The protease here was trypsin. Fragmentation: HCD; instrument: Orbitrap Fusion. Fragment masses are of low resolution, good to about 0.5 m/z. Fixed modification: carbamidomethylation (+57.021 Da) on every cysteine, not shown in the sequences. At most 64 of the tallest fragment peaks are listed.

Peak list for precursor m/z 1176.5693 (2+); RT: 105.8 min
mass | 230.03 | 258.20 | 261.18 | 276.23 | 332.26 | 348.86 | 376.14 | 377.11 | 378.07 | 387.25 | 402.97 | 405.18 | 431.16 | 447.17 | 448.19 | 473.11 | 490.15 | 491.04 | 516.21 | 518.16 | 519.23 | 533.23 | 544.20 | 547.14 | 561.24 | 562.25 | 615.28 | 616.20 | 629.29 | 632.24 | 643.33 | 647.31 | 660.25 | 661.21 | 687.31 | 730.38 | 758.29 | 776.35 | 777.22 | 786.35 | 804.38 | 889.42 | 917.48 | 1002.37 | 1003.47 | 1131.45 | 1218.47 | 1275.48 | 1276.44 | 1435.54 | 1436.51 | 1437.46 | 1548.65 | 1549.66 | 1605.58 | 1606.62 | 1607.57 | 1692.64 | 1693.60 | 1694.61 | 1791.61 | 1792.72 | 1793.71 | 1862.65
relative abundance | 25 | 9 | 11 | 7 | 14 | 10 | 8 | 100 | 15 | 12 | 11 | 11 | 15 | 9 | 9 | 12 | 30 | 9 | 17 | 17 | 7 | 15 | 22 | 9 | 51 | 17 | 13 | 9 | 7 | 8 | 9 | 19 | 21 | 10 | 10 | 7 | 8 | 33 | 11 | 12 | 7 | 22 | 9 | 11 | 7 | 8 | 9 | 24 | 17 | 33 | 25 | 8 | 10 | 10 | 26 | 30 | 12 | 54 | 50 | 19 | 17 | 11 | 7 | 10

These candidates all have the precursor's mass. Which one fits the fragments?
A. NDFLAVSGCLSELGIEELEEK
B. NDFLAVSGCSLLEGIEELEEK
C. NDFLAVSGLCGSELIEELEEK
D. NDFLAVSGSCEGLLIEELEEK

Final answer: C, NDFLAVSGLCGSELIEELEEK. Per candidate, the matched b and y ions number 18 for A, 17 for B, 23 for C and 18 for D.

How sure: confident
Annotated peaks: y2 276.23, y3 405.18, y4 518.16, y5 647.31, y6 776.35, y7 889.42, y8 1002.37, y9 1131.45, y10 1218.47, y11 1275.48, y12 1435.54, y13 1548.65, y14 1605.58, y15 1692.64, y16 1791.61, y17 1862.65, b2 230.03, b3 377.11, b4 490.15, b5 561.24, b6 660.25, b8 804.38, b9 917.48, y6-H2O 758.29, b4-NH3 473.11, b5-NH3 544.20, b6-NH3 643.33, b7-NH3 730.38, b8-H2O 786.35, a5 533.23, a6 632.24, b3 M+1 378.07, b4 M+1 491.04, y4 M+1 519.23, b5 M+1 562.25, b6 M+1 661.21, y6 M+1 777.22, y8 M+1 1003.47, y11 M+1 1276.44, y12 M+1 1436.51, y13 M+1 1549.66, y14 M+1 1606.62, y15 M+1 1693.60, y16 M+1 1792.72